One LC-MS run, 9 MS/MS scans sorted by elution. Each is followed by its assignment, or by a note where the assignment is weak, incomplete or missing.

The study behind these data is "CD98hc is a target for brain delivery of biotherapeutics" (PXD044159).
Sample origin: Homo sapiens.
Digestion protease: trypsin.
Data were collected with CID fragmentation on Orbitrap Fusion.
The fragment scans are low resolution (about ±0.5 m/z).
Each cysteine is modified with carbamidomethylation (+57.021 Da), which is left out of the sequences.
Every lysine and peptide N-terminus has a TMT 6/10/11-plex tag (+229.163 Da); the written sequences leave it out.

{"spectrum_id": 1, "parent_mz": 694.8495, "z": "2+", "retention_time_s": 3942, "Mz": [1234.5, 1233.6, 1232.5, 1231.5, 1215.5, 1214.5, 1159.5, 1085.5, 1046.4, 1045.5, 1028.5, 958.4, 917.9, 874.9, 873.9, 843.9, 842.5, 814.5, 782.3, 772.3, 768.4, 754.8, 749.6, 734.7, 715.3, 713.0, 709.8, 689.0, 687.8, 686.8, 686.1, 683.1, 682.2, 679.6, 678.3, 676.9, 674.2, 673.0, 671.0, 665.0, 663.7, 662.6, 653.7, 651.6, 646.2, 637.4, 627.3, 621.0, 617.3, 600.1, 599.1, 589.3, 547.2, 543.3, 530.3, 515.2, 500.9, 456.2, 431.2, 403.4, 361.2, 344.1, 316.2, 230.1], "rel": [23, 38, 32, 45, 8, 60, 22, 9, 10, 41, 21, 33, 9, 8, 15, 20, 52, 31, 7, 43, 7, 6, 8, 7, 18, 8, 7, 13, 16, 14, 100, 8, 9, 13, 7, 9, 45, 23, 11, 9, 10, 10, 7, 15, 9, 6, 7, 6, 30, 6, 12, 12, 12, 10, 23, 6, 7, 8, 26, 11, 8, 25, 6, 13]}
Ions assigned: y3 361.2; y4 547.2; y6 715.3; y7 772.3; y8 958.4; y9 1045.5; b1 344.1; b2 431.2; b3 617.3; b4 674.2; b6 842.5; b7 1028.5; b8 1085.5; b9 1214.5; a1 316.2; a3 589.3; a4 646.2; p-H2O 2+ 686.1; y9 iso1 1046.4; b9 iso1 1215.5
Best hit: NSWGPAWGER (confidence 99%)

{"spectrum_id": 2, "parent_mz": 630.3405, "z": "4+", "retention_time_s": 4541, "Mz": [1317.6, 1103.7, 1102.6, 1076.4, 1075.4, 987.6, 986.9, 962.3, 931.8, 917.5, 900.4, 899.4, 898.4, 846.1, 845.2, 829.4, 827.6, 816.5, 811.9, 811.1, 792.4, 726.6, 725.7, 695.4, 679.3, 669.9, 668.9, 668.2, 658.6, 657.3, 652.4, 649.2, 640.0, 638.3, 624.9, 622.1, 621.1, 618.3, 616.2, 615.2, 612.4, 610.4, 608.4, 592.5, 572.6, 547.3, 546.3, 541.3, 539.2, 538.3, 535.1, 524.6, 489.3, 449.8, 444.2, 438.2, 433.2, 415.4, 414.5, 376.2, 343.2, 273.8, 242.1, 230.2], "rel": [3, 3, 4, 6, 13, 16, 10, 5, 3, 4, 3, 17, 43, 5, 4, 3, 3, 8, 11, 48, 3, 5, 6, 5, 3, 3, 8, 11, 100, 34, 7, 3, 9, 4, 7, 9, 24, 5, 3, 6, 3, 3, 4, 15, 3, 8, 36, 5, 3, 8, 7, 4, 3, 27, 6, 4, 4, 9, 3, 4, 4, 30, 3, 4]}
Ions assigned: y1 376.2; y2 433.2; y3 546.3; y3 2+ 273.8; y6 829.4; y6 2+ 415.4; y10 2+ 592.5; y11 2+ 621.1; y15 2+ 811.1; b5 657.3; b7 827.6; b8 898.4; b12 2+ 640.0; b20 2+ 986.9; b13-H2O 1317.6; b8 2+ or y7-H2O 2+ 449.8; b13 2+ or y12-H2O 2+ 668.2; y3 iso1 547.3; b8 iso1 899.4
Best hit: GSP[+15.9949]GIP[+15.9949]GAP[+15.9949]GPIGPP[+15.9949]GSP[+15.9949]GLP[+15.9949]GK (confidence 35%)

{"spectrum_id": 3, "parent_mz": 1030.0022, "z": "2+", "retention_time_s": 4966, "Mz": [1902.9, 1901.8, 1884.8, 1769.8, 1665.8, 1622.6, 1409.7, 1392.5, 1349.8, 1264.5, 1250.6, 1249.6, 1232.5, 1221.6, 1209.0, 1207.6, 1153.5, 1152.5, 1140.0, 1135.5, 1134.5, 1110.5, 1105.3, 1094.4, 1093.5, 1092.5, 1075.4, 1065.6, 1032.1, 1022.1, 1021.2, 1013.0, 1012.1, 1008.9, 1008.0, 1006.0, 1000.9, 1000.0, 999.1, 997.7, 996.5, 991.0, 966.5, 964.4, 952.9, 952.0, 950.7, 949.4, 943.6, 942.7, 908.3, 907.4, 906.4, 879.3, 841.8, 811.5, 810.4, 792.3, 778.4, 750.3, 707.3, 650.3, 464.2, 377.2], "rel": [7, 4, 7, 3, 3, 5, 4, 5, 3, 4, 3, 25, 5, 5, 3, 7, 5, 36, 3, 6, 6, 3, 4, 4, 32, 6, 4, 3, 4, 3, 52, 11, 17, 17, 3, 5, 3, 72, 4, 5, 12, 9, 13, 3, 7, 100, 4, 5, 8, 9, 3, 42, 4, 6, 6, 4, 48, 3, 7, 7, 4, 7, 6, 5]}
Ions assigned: y8 810.4; y9 966.5; y11 1152.5; y14 1409.7; y16 2+ 841.8; b1 377.2; b2 464.2; b3 650.3; b4 707.3; b5 778.4; b6 907.4; b7 964.4; b8 1093.5; b9 1249.6; b16 1884.8; b16 2+ 942.7; y8-H2O 792.3; y9-NH3 949.4; y11-H2O 1134.5; y11-NH3 1135.5; y12-NH3 1264.5; y14-NH3 1392.5; y16-NH3 1665.8; b8-H2O 1075.4; b9-NH3 1232.5; a6 879.3; a9 1221.6; p-H2O 2+ 1021.2; y8 iso1 811.5; b6 iso1 908.3; b8 iso1 1094.4; y11 iso1 1153.5; b9 iso1 1250.6
Best hit: FSWGAEGQ[+0.9840]RPGFGYGGR (confidence 99%)

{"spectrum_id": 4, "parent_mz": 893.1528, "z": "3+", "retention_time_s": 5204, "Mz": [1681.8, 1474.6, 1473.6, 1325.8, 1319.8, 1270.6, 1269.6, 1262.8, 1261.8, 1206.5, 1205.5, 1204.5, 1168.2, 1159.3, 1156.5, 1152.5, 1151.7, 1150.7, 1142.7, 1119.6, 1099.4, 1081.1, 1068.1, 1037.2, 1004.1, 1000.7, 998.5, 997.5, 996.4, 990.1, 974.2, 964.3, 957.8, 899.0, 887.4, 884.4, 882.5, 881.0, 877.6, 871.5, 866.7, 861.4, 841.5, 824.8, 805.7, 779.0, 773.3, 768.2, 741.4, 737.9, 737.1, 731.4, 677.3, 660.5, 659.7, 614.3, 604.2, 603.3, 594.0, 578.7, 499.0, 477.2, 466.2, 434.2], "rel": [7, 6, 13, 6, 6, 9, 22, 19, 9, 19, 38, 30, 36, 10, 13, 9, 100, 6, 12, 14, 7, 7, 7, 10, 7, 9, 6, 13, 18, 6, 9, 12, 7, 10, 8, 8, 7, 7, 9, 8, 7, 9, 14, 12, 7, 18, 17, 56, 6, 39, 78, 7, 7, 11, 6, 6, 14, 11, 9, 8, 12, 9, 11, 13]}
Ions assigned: y4 466.2; y7 731.4; y10 996.4; y14 2+ 659.7; y16 2+ 737.1; b4 614.3; b6 768.2; b12 1204.5; b17 2+ 805.7; y10 2+ or a3 499.0; y10 iso1 997.5
Best hit: ISPSGPGGPGPAPGPGPAPPAPPAPPPR at M+1 (confidence 60%)

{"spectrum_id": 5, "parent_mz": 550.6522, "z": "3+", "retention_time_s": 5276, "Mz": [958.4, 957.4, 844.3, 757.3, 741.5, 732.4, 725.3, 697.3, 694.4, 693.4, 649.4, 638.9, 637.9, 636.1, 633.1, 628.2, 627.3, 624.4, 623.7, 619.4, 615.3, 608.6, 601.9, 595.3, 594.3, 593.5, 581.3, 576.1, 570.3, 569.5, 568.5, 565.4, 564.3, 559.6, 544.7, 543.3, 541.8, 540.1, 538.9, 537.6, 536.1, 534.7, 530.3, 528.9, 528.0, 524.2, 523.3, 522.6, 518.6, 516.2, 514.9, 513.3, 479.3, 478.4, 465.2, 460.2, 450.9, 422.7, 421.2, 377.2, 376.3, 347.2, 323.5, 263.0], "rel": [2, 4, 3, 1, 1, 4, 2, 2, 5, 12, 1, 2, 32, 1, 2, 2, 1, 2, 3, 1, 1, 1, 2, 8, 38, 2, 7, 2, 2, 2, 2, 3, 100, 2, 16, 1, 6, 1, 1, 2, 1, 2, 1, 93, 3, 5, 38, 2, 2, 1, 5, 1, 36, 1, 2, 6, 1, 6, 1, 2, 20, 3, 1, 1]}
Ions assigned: y1 376.3; y2 523.3; y3 594.3; y4 693.4; y4 2+ 347.2; y7 2+ 541.8; b4 697.3; b5 844.3; b5 2+ 422.7; b6 957.4; b6 2+ 479.3; b7 2+ 528.9; b8 2+ 564.3; b9 2+ 637.9; p-H2O 3+ 544.7; y1 iso1 377.2; y2 iso1 524.2; y3 iso1 595.3; y4 iso1 694.4; b6 iso1 958.4
Best hit: HSDQFLVAFK (confidence 99%)

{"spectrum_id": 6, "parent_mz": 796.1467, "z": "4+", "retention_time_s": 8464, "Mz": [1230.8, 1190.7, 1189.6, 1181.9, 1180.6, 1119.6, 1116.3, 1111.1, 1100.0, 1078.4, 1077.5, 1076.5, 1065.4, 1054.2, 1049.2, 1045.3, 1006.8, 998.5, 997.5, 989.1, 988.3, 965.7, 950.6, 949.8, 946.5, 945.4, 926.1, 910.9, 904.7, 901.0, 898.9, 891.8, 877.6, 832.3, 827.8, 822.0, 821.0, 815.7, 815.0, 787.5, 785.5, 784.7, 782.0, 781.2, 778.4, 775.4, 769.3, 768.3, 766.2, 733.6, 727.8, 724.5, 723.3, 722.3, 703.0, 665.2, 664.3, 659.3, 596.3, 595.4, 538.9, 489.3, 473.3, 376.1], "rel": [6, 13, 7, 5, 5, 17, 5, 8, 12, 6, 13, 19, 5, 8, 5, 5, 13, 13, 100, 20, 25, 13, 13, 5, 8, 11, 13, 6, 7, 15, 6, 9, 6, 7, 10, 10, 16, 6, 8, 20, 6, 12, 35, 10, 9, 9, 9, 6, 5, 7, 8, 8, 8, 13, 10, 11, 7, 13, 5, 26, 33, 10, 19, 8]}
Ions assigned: y6 722.3; y19 3+ 703.0; y22 3+ 827.8; b5 832.3; b6 945.4; b7 1076.5; b7 2+ 538.9; b8 1189.6; b12 2+ 815.0; b17 2+ 1049.2; b18 2+ 1100.0; b20 2+ 1230.8; y14-H2O 2+ 768.3; y18 3+ or y12 2+ 665.2; b6 iso1 946.5; b7 iso1 1077.5
Best hit: LEN[+0.9840]NMLMLPSVRPQDAGTYVCTATNR (confidence 45%) / LENN[+0.9840]MLMLPSVRPQDAGTYVCTATNR (confidence 40%)
Localization is not certain.

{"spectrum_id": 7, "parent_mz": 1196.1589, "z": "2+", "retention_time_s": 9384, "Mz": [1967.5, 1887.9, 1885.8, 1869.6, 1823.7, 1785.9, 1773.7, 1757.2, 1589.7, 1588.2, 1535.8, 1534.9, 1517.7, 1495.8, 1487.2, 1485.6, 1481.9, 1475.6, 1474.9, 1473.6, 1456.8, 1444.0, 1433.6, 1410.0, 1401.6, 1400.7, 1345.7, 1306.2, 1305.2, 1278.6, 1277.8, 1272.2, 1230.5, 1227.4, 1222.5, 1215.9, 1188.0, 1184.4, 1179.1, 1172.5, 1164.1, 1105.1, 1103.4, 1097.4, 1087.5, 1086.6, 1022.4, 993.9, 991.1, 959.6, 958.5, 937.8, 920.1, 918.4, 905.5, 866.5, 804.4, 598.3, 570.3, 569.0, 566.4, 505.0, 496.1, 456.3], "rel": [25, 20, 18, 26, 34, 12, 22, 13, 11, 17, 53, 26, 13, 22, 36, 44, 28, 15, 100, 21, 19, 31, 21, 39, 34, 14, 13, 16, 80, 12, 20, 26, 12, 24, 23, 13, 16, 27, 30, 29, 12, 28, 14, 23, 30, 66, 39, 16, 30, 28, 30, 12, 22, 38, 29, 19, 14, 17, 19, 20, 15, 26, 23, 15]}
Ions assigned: y2 505.0; y7 958.5; y9 1086.6; y13 1473.6; b2 456.3; b6 918.4; b12 1433.6; b13 1534.9; b16 1773.7; b11-NH3 1345.7; b13-NH3 1517.7; y9 iso1 1087.5
Best hit: LLLFSDGNSQ[+0.9840]GATPAAIEK (confidence 90%) / LLLFSDGN[+0.9840]SQGATPAAIEK (confidence 5%)
Localization is not certain.

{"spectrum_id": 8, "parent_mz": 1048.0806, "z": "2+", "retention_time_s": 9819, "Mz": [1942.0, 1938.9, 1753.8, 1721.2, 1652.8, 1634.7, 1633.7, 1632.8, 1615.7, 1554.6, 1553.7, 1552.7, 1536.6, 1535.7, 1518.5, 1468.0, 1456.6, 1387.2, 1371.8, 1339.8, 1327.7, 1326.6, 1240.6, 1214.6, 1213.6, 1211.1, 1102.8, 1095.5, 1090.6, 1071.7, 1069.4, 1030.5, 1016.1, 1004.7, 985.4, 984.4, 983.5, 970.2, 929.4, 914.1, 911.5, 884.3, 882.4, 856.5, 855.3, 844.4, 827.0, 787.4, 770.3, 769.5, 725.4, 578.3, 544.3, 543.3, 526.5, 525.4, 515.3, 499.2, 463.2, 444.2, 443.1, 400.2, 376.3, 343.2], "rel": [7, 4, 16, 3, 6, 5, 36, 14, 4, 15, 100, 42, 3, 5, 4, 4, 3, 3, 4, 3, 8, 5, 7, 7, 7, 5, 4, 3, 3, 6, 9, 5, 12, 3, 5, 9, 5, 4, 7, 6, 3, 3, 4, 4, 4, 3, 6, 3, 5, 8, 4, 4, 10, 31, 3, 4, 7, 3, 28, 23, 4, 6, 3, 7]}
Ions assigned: y1 376.3; y2 463.2; y3 578.3; y4 725.4; y5 856.5; y6 984.4; y8 1213.6; y9 1326.6; y11 1552.7; b1 343.2; b2 444.2; b3 543.3; b5 769.5; b6 882.4; b7 983.5; b12 1632.8; y7-NH3 1095.5; y11-NH3 1535.7; y12-H2O 1633.7; b3-H2O 525.4; b12-NH3 1615.7; a3 515.3; b3 iso1 544.3; b5 iso1 770.3; y6 iso1 985.4; y8 iso1 1214.6; y11-NH3 iso1 1536.6
Best hit: LTVPELTQQMFDSK (confidence 99%)

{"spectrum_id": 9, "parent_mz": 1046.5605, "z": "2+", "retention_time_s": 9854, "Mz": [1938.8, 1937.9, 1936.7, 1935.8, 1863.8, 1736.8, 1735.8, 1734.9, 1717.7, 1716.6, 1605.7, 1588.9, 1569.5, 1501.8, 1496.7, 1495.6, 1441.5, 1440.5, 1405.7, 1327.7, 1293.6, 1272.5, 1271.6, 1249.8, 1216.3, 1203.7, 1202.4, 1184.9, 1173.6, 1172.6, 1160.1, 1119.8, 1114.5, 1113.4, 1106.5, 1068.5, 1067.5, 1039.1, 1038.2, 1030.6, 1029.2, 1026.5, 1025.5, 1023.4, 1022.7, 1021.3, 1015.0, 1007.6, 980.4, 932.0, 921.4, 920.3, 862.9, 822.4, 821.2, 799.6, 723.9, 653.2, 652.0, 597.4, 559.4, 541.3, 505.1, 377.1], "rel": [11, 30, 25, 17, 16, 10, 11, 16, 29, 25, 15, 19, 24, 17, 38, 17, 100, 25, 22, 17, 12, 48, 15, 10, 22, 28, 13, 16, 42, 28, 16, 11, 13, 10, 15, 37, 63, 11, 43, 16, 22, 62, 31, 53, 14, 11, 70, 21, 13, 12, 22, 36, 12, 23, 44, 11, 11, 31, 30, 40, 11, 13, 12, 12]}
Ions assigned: y3 652.0; y4 799.6; y6 1025.5; y7 1172.6; y8 1271.6; y12 1734.9; b2 505.1; b5 821.2; b6 920.3; b7 1067.5; b9 1293.6; b10 1440.5; b12 1716.6; b5 iso1 822.4; b6 iso1 921.4; b7 iso1 1068.5; b12 iso1 1717.7; y12 iso1 1735.8
Best hit: QFSNDVFPEFYLK (confidence 99%)